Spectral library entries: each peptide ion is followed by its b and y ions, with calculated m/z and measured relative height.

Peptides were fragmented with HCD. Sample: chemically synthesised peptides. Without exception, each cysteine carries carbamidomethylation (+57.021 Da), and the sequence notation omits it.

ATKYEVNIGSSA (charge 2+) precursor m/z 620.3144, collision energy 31
(173.092 19) <b2>
(177.087 100) <y2>
(264.119 16) <y3>
(301.187 13) <b3>
(321.140 11) <y4>
(403.706 16) <b7²⁺>
(434.225 7) <y5>
(460.248 10) <b8²⁺>
(464.250 12) <b4>
(548.267 8) <y6>
(584.796 6) <y11²⁺>
(593.293 19) <b5>
(647.336 9) <y7>
(692.361 28) <b6>
(806.404 57) <b7>
(919.488 31) <b8>
(976.510 15) <b9>
(1063.542 8) <b10>

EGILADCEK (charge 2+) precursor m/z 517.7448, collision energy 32
(147.113 9) <y1>
(187.071 23) <b2>
(276.155 7) <y2>
(300.155 19) <b3>
(368.171 6) <y6²⁺>
(436.186 24) <y3>
(551.213 45) <y4>
(622.250 100) <y5>
(735.334 66) <y6>
(848.418 4) <y7>
(905.440 4) <y8>

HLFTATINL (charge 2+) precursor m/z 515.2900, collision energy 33
(132.102 100) <y1>
(246.145 34) <y2>
(251.150 41) <b2>
(336.179 4) <b6²⁺>
(359.229 1) <y3>
(398.219 16) <b3>
(499.266 11) <b4>
(570.303 23) <b5>
(671.351 43) <b6>
(898.478 9) <b8>

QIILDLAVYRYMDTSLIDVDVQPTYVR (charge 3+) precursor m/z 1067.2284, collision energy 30
(175.119 18) <y1>
(242.150 54) <b2>
(274.187 7) <y2>
(355.234 30) <b3>
(437.251 4) <y3>
(468.318 4) <b4>
(583.345 14) <b5>
(635.351 100) <y5>
(674.885 4) <b11²⁺>
(696.429 4) <b6>
(763.410 51) <y6>
(767.466 8) <b7>
(862.478 60) <y7>
(866.535 2) <b8>
(977.505 81) <y8>
(1076.573 59) <y9>
(1086.044 4) <y18²⁺>
(1167.575 13) <y19²⁺>
(1185.699 4) <b10>
(1191.600 98) <y10>
(1217.110 8) <y20²⁺>
(1252.628 22) <y21²⁺>
(1304.684 47) <y11>
(1309.170 18) <y22²⁺>
(1366.684 19) <y23²⁺>
(1417.769 10) <y12>
(1423.226 29) <y24²⁺>
(1479.803 37) <b12>
(1504.801 4) <y13>
(1605.848 11) <y14>

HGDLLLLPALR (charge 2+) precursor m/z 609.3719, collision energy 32
(175.119 14) <y1>
(195.088 55) <b2>
(310.115 40) <b3>
(423.199 36) <b4>
(456.293 45) <y4>
(536.283 36) <b5>
(569.377 36) <y5>
(649.367 26) <b6>
(682.461 62) <y6>
(762.451 19) <b7>
(795.545 50) <y7>
(908.629 40) <y8>
(1023.656 48) <y9>
(1080.678 100) <y10>

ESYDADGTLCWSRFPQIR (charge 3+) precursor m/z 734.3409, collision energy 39
(175.119 69) <y1>
(217.082 11) <b2>
(288.203 7) <y2>
(452.262 4) <y7²⁺>
(513.314 26) <y4>
(545.301 12) <y8²⁺>
(625.317 11) <y9²⁺>
(660.383 20) <y5>
(681.859 10) <y10²⁺>
(732.382 4) <y11²⁺>
(760.893 100) <y12²⁺>
(818.407 36) <y13²⁺>
(853.925 43) <y14²⁺>
(911.439 30) <y15²⁺>
(992.970 6) <y16²⁺>

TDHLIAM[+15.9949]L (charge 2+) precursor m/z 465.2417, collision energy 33
(132.102 27) <y1>
(217.082 5) <b2>
(279.137 14) <y2>
(326.177 2) <b6²⁺>
(350.174 6) <y3>
(354.141 65) <b3>
(467.225 71) <b4>
(580.309 43) <b5>
(651.346 100) <b6>
(798.381 14) <b7>

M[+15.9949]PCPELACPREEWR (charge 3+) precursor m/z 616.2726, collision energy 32
(175.119 5) <y1>
(245.095 6) <b2>
(361.198 17) <y2>
(405.126 6) <b3>
(436.722 2) <y6²⁺>
(490.241 2) <y3>
(516.738 3) <y7²⁺>
(552.256 9) <y8²⁺>
(608.798 14) <y9²⁺>
(619.283 1) <y4>
(673.320 12) <y10²⁺>
(721.846 100) <y11²⁺>
(801.861 22) <y12²⁺>
(850.388 17) <y13²⁺>

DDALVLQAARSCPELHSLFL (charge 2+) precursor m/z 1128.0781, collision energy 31
(231.061 6) <b2>
(279.170 11) <y2>
(302.098 47) <b3>
(415.182 56) <b4>
(514.251 38) <b5>
(616.345 37) <y5>
(627.335 12) <b6>
(729.429 9) <y6>
(755.393 5) <b7>
(763.867 7) <b14²⁺>
(814.914 5) <y14²⁺>
(820.409 3) <b15²⁺>
(826.430 7) <b8>
(871.456 8) <y15²⁺>
(888.939 74) <b16²⁺>
(897.468 3) <b9>
(920.991 5) <y16²⁺>
(932.455 100) <b17²⁺>
(955.525 13) <y8>
(977.533 3) <y17²⁺>
(988.997 56) <b18²⁺>
(1013.051 10) <y18²⁺>
(1053.569 13) <b10>
(1062.531 53) <b19²⁺>
(1070.565 7) <y19²⁺>
(1115.555 2) <y9>
(1140.601 6) <b11>
(1202.587 3) <y10>
(1300.631 21) <b12>
(1358.688 2) <y11>
(1429.726 2) <y12>
(1500.763 2) <y13>
(1526.727 4) <b14>

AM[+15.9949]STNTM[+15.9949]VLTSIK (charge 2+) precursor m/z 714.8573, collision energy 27
(147.113 13) <y1>
(219.080 71) <b2>
(260.197 7) <y2>
(306.112 18) <b3>
(347.229 24) <y3>
(407.159 4) <b4>
(448.277 31) <y4>
(511.781 1) <y9²⁺>
(521.202 5) <b5>
(561.361 21) <y5>
(562.305 1) <y10²⁺>
(605.821 8) <y11²⁺>
(622.250 3) <b6>
(660.429 11) <y6>
(679.339 20) <y12²⁺>
(769.286 2) <b7>
(807.464 13) <y7>
(868.354 4) <b8>
(908.512 21) <y8>
(981.438 4) <b9>
(1022.555 29) <y9>
(1082.486 3) <b10>
(1123.603 23) <y10>
(1210.635 100) <y11>

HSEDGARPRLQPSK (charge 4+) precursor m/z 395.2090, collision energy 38
(147.113 65) <y1>
(166.102 2) <y3²⁺>
(225.098 100) <b2>
(234.145 45) <y2>
(331.198 63) <y3>
(336.165 40) <b9³⁺>
(354.141 26) <b3>
(370.556 16) <y10³⁺>
(373.860 11) <b10³⁺>
(377.167 14) <b7²⁺>
(413.251 23) <y7²⁺>
(416.546 72) <b11³⁺>
(448.897 7) <b12³⁺>
(469.168 57) <b4>
(477.908 15) <b13³⁺>
(480.923 9) <y13³⁺>
(503.744 13) <b9²⁺>
(526.189 24) <b5>
(555.331 48) <y10²⁺>
(560.286 24) <b10²⁺>
(572.340 4) <y5>
(597.226 8) <b6>
(612.844 54) <y11²⁺>
(624.316 8) <b11²⁺>
(677.365 15) <y12²⁺>
(825.494 12) <y7>